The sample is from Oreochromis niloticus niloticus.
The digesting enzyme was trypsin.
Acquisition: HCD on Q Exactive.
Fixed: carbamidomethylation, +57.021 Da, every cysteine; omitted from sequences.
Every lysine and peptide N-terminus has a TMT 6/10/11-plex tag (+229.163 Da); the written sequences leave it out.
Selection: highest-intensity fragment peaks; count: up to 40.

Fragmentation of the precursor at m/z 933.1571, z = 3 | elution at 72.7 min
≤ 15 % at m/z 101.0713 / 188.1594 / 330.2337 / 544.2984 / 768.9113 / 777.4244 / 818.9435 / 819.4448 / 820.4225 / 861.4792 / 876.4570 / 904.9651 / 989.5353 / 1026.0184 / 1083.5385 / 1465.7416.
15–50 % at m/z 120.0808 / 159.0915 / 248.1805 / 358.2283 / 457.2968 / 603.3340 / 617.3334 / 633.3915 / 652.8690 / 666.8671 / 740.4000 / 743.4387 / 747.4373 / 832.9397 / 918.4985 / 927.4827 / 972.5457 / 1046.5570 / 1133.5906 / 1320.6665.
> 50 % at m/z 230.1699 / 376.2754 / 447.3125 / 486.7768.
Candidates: {"QVFRPDNFVFGEEHGRDLLHR": "90%"}
Monoisotopic mass: 2796.4411 Da
Precursor error: +3.0 ppm
Cleavages seen: 7 of 20
Protein's organism: Oreochromis niloticus
Observed mass: 2796.449 Da
Residues the ladder does not order: F3-D6, N7-F8, E12-R21
Annotated peaks: immonium Q at 101.0713, immonium F at 120.0808, whole tag at 230.1699, a1 at 330.2337, b1 at 358.2283, b2 at 457.2968, b6²⁺ at 486.7768, b8²⁺ at 617.3334, b9²⁺ at 666.8671, b10²⁺ at 740.4000, b4-NH3 at 743.4387, b11²⁺ at 768.9113, prec-NH3³⁺ at 927.4827, b6 at 972.5457, y12 at 1465.7416